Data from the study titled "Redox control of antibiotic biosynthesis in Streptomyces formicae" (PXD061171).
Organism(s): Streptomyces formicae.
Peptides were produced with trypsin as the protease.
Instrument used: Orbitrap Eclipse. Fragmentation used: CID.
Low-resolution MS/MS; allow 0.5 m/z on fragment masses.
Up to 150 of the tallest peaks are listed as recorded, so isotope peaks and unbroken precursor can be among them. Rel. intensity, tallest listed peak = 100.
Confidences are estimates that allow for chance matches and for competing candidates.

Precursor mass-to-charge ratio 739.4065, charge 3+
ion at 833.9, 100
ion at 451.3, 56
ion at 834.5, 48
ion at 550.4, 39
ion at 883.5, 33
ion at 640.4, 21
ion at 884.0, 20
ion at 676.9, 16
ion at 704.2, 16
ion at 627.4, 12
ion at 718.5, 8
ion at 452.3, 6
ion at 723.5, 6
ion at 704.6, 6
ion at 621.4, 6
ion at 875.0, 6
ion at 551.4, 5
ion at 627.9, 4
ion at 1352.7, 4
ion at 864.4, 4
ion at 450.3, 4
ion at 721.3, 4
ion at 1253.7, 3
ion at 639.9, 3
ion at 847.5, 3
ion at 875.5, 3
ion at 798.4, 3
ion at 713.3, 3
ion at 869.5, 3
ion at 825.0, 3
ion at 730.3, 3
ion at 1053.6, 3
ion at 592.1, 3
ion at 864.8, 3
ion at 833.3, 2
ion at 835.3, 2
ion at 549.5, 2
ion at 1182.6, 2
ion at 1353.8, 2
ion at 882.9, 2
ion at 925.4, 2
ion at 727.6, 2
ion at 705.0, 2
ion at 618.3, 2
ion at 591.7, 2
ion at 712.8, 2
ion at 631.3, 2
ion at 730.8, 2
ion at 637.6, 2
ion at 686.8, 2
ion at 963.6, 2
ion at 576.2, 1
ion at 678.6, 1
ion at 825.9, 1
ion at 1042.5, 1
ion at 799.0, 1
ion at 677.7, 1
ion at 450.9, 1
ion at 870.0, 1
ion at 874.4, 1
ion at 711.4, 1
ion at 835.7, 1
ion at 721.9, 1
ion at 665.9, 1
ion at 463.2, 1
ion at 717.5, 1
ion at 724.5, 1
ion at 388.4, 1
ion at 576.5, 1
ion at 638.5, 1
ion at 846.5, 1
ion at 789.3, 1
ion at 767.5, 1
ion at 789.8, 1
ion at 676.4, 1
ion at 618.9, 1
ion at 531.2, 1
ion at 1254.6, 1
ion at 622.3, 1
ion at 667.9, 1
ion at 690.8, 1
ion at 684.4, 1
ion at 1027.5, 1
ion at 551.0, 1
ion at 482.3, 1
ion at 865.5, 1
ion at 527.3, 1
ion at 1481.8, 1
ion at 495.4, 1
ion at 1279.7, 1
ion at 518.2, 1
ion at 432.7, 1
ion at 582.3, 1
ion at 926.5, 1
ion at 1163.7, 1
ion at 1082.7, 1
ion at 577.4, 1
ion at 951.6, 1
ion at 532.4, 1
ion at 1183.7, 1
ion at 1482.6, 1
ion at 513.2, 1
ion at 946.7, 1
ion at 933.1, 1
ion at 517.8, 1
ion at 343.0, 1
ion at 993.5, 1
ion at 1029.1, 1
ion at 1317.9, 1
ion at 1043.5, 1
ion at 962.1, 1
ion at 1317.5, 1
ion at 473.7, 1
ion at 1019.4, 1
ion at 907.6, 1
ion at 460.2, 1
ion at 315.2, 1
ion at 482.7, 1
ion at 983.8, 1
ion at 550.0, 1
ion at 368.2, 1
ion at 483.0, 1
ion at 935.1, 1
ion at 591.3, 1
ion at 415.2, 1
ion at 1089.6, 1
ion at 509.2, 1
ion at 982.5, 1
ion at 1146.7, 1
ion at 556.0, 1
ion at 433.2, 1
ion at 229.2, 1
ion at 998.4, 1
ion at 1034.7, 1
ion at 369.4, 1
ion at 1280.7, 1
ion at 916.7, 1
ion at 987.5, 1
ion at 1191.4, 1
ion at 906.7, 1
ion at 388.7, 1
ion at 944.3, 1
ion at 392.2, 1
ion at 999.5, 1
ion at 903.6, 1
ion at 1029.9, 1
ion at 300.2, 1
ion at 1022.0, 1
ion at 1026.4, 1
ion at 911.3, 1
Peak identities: 833.9 (b14^2) | 451.3 (y1) | 550.4 (y2) | 883.5 (b15^2) | 676.9 (b11^2) | 627.4 (b10^2) | 718.5 (y4-NH3) | 452.3 (y1+i) | 723.5 (b4) | 621.4 (y3) | 1352.7 (b11) | 864.4 (y5) | 1253.7 (b10) | 847.5 (y5-NH3) | 798.4 (b13^2) | 825.0 (b14-H2O^2) | 1053.6 (b8) | 592.1 (b9^2) | 1182.6 (b9) | 1353.8 (b11+i) | 925.4 (b6) | 724.5 (b4+i) | 1254.6 (b10+i) | 622.3 (y3+i) | 926.5 (b6+i) | 1183.7 (b9+i)
Proposed sequence: [TMTpro]-SALFN[Deamidated]SGAEAVENAVK[TMTpro] (95%)
PTMs: a TMTpro tag on the N-terminus, deamidation on N5 and a TMTpro tag on K16 | Formula: C85[13C]14H160N20[15N]4O32 | Calculated monoisotopic mass: 2215.1982 Da | Mass error: -0.2 ppm | Cleavages seen: 9 of 15 | Stretches of unproven order: S1-F4, N5-S6, G7-A8, E12-N13